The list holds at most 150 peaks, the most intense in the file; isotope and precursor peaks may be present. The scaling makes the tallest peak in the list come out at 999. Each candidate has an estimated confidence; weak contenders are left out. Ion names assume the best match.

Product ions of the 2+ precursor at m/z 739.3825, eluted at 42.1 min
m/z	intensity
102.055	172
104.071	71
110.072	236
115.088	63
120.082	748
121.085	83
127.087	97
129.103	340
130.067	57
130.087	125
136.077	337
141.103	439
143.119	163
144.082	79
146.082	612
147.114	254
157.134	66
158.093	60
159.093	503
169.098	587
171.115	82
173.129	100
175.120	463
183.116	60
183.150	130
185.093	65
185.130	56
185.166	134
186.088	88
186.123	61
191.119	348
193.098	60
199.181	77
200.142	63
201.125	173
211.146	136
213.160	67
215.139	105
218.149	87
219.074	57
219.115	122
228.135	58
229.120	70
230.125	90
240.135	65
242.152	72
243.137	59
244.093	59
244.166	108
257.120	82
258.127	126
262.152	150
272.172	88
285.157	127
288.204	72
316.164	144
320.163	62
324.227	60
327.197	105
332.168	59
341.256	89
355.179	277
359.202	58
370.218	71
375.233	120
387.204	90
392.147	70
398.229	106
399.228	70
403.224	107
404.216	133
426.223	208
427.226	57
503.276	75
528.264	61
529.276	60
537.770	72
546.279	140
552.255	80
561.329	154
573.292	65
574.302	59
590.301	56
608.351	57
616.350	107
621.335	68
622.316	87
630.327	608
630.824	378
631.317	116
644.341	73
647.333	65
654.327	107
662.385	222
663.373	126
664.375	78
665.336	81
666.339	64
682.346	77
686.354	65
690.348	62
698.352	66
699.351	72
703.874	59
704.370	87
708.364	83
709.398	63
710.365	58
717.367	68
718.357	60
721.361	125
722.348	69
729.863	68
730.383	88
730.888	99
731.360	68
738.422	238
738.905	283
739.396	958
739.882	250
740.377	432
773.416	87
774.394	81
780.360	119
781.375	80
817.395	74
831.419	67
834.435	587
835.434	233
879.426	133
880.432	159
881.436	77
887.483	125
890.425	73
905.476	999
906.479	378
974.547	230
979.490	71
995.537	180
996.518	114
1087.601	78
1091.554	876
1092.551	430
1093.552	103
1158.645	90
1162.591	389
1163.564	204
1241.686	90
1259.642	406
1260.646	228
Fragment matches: y(1) 175.120, y(2) 262.152, y(3) 375.233, y(5) 561.329, y(6) 662.385, y(7) 834.435, y(8) 905.476, y(9) 1091.554, y(9)^2 546.279, y(10) 1162.591, y(11) 1259.642, y(11)^2 630.327, b(2) 219.115, b(3) 316.164, b(4) 387.204, b(5) 573.292, y(1)-17 158.093, y(7)-17 817.395, y(9)-17^2 537.770, a(2) 191.119, parent-18^2 730.383, internal-PA-28 141.103, internal-PA 169.098, internal-LS-28 173.129, internal-VL-28 185.166, internal-LS 201.125, internal-VL 213.160, internal-AD(+57.02) 244.093, internal-AW 258.127, internal-PAW 355.179, Imm-F 120.082, Imm-W 159.093, Imm-F+i 121.085, y(11)^2+i 630.824, parent-18^2+i 730.888, y(7)+i 835.434, y(8)+i 906.479, y(9)+i 1092.551, y(9)+2i 1093.552, y(11)+i 1260.646
Leading candidate: AFPAWAD(+57.02)TSVLSR (confidence 0.90)
Modifications: carbamidomethylation on D7; Chemical formula: C67H100N18O20; Monoisotopic mass: 1476.7361 Da; Precursor error: +9.7 ppm; Bonds covered: 10 of 12; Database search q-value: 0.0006

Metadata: Organism: Homo sapiens. Enzyme used for proteolysis: trypsin. Fragment spectra were generated by HCD and measured on Q Exactive HF.